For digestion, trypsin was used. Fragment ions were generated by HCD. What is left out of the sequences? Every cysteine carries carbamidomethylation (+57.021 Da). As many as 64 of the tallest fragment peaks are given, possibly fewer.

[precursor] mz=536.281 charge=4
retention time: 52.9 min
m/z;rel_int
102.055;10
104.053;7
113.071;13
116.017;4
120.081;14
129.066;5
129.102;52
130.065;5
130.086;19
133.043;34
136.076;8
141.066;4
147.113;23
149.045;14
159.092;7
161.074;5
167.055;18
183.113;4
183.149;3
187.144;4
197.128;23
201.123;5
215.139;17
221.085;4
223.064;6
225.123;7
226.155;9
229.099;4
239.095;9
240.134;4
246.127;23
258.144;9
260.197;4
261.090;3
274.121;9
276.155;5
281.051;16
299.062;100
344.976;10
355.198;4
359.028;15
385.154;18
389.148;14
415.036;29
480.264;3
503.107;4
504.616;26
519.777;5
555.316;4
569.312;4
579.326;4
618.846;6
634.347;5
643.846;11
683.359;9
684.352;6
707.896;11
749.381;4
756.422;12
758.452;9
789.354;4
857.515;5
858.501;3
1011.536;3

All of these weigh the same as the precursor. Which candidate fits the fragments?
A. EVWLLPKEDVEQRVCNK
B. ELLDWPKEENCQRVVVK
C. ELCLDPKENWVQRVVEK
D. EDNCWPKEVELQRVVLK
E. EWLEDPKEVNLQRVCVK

C, ELCLDPKENWVQRVVEK. b and y ions that find a matching peak: 1 for A, 1 for B, 9 for C, 2 for D and 1 for E.

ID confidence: 0.99
Marked peaks:
- 129.10: y1-H2O
- 133.04: imm C(cam)
- 504.62: y12+++
- 147.11: y1
- 130.09: y1-NH3
- 385.15: b3-H2O
- 215.14: a2
- 389.15: int. CLD
- 756.42: y12++
- 643.85: y10++
- 707.90: y11++
- 102.06: a1
- 258.14: y2-H2O
- 758.45: y6
- 159.09: imm W
- 225.12: b2-H2O
- 857.52: y7
- 276.16: y2
- 355.20: int. PKE
- 579.33: y9++